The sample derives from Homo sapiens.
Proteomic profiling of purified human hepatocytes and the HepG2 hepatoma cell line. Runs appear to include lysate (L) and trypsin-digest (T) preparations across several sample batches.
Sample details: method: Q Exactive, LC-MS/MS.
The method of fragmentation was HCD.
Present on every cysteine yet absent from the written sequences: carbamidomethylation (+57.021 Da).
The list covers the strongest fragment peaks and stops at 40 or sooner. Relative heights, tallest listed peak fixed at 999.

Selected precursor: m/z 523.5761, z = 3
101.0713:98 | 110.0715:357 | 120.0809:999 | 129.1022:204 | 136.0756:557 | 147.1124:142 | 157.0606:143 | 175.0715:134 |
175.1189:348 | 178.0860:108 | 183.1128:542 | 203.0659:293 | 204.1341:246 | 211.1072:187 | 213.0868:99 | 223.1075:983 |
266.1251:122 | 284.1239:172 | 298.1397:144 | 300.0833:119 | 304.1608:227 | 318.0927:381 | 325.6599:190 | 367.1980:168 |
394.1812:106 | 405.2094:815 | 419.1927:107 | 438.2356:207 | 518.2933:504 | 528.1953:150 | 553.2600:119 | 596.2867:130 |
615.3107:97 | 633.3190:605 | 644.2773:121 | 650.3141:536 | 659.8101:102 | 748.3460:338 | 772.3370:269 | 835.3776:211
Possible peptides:
* SYGAHGAQFPDAYGK [very high, 99%]
Modifications: none
Molecular formula: C71H97N19O22
Calculated mass: 1567.7056 Da
Precursor error: +0.6 ppm
From protein: Transmembrane protein 256 (TMEM256, Q8N2U0)
Protein positions: 24-38
Protein's organism: Homo sapiens
Marked peaks: {"immonium F": 120.08, "a2": 223.11, "immonium Y": 136.08, "y6": 650.31, "immonium H": 110.07, "b8": 772.34, "y2": 204.13, "y4": 438.24, "y1-H2O": 129.10, "y6 2+": 325.66, "y4-NH3 2+": 211.11, "int PDA": 284.12, "y3": 367.20, "y1": 147.11, "int GAH": 266.13, "b7": 644.28, "y5": 553.26, "int HGAQ": 394.18, "y13 2+": 659.81, "int PD": 213.09, "immonium Q": 101.07}